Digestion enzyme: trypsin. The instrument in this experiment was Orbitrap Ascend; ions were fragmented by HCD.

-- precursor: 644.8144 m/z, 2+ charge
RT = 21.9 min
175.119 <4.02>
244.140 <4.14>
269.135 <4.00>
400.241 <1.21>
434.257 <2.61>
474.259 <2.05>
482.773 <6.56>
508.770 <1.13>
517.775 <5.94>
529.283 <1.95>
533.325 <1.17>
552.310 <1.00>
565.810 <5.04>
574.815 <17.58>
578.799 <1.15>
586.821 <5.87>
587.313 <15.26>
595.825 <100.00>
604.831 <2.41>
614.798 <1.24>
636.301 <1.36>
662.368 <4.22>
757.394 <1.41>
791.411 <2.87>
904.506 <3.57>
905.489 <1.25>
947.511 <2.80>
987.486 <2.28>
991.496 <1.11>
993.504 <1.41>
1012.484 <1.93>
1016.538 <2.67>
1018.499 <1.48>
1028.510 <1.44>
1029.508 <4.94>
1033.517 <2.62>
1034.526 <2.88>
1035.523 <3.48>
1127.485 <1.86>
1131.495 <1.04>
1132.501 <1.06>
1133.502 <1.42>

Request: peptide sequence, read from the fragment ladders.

The precursor has m/z 644.8144 and charge 2+, which gives a neutral mass of 1287.614 Da.

b ions in order from the N-terminus, measured from a proton (1.007):
b1 434.257: +433.250 = E with the terminal +304.21
b2 533.325: +99.068 = V
b3 662.368: +129.043 = E
b4 791.411: +129.043 = E
b5 947.511: +156.100 = R
The last b ion falls 323.10 short of MH+ minus water, which corresponds to tentatively C(+57.02) + Y, order unknown

Putting the steps together: [+304.2071]-EVEER[323.10 Da]. This is not a full sequence.

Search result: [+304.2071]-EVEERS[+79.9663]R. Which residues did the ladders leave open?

- S[+79.9663]R: calculated 323.099, observed 323.10
Its calculated mass is 1287.614 Da, and the precursor gives 1287.614.

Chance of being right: 99%
Fragment matches: 175.119 -> y1 | 434.257 -> b1 | 533.325 -> b2 | 662.368 -> b3 | 791.411 -> b4 | 947.511 -> b5 | 474.259 -> b5++ | 244.140 -> y2-H3PO4 | 400.241 -> y3-H3PO4 | 529.283 -> y4-H3PO4 | 757.394 -> y6-H3PO4 | 1016.538 -> b6-H3PO4 | 508.770 -> b6-H3PO4++ | 595.825 -> precursor-H3PO4++ | 636.301 -> precursor-NH3++